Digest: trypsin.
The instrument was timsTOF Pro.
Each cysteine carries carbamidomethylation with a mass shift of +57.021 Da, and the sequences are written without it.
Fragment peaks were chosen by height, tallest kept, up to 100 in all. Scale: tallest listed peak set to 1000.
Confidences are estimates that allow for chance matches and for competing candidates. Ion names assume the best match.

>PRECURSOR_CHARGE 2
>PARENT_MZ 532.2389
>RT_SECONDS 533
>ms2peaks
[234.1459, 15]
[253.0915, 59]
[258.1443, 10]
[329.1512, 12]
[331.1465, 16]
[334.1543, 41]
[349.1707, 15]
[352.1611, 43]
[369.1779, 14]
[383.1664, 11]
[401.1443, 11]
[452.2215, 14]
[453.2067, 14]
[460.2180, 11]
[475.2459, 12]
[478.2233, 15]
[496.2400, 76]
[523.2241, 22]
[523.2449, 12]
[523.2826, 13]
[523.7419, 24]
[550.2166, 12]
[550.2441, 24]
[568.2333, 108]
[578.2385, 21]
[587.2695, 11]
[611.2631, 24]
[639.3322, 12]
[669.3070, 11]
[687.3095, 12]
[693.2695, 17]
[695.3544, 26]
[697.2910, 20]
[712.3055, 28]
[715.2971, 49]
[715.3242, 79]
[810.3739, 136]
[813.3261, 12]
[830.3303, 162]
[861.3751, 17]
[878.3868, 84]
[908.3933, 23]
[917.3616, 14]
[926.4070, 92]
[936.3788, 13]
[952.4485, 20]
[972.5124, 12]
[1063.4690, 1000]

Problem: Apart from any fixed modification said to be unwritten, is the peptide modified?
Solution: No reportable modification.

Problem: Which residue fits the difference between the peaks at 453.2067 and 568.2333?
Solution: The two peaks differ by 115.0266; this matches aspartate (D), residue mass 115.0269.

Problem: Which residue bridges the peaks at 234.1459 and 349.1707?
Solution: The observed gap, 115.0248, agrees with the residue mass of aspartate (D), 115.0269.

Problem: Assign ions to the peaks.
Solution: 234.1459 -> y2 | 349.1707 -> y3 | 496.2400 -> y4 | 611.2631 -> y5 | 712.3055 -> y6 | 926.4070 -> y8 | 253.0915 -> b2 | 352.1611 -> b3 | 453.2067 -> b4 | 568.2333 -> b5 | 715.2971 -> b6 | 830.3303 -> b7 | 917.3616 -> b8 | 478.2233 -> y4-H2O | 908.3933 -> y8-H2O | 334.1543 -> b3-H2O | 550.2166 -> b5-H2O | 697.2910 -> b6-H2O | 687.3095 -> a6 | 523.2241 -> p-H2O 2+ | 1063.4690 -> p

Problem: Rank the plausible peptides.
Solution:
1. HDVTDFDSK: firm

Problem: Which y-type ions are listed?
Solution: y2, y3, y4, y5, y6 and y8.

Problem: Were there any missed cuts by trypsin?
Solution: Missed sites: 0.

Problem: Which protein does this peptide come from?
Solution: Uncharacterized protein MRP8 (MRP8, P35719), residues 43 to 51.